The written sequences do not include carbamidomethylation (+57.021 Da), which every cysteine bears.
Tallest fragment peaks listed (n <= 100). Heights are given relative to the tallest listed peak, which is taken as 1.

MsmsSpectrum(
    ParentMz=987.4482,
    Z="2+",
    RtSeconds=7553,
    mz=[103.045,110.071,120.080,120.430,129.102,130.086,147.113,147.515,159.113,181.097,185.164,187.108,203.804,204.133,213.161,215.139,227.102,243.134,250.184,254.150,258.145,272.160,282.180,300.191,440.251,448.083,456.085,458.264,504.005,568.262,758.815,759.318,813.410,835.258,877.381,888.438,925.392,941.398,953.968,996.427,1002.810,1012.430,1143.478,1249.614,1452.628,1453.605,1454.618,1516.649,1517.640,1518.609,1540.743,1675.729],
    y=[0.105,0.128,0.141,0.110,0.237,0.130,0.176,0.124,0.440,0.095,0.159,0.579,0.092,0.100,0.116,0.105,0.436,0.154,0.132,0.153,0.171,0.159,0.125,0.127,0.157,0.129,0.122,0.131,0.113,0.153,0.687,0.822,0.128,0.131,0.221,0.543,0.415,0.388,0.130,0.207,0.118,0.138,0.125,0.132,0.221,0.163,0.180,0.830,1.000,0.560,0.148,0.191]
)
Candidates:
#1 SVIGTPEFMAPEM(ox)YEEK (0.80)
#2 SVIGTPEFM(ox)APEMYEEK (0.15)
These differ only in where the modification sits.
Fragment annotation, assuming the first: 120.080: imm(F) | 129.102: y1-H2O+ | 130.086: y1-NH3+ | 147.113: y1+ | 159.113: a2+ | 187.108: b2+ | 254.150: internal IGT-H2O | 258.145: y2-H2O+ | 272.160: internal IGT | 282.180: b3-H2O+ | 300.191: b3+ | 440.251: b5-H2O+ | 458.264: b5+ | 568.262: y4+ | 758.815: y12++ | 759.318: y12++ iso1 | 813.410: b8-H2O+ | 941.398: y7+ | 1012.430: y8+ | 1143.478: y9+ | 1452.628: y12-CH4SO+ | 1516.649: y12+ | 1517.640: y12+ iso1

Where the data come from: Sample origin: Homo sapiens. Cleaved with trypsin. Fragmented using HCD.